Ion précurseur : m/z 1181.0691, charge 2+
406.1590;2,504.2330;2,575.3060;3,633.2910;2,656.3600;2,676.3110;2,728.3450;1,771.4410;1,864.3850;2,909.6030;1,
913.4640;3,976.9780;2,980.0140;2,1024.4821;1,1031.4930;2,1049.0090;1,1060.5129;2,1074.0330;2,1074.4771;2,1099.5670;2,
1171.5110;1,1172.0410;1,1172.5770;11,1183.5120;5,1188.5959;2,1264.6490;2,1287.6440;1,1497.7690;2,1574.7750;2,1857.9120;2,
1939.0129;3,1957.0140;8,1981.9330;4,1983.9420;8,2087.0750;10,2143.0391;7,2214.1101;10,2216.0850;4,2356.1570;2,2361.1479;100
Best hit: TYLSEGPYYVKPVSTTAVEGAE, 0.99
Modifications: none
Share of listed intensity explained: 75%
Protein: 26S proteasome non-ATPase regulatory subunit 5 (PSMD5, Q16401)
Protein positions: 483-504
Organism: Homo sapiens
Labelled peaks: y5 504.2330, b6-H2O 633.2910, y7 676.3110, y9 864.3850, y20 2+ 1049.0090, y11 1060.5129, b9 1074.4771, prec-NH3 2+ 1172.5770, y12 1188.5959, b13 1497.7690, b17 1857.9120, b18-H2O 1939.0129, b18 1957.0140, y19 1983.9420, b20 2143.0391, b21 2214.1101, prec 2361.1479

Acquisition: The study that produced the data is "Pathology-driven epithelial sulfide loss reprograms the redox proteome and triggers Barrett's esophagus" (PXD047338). Organism: Homo sapiens. The sample: material: esophageal biopsy. The peptides come from proteins digested with trypsin. Mass spectrometer: timsTOF Pro 2.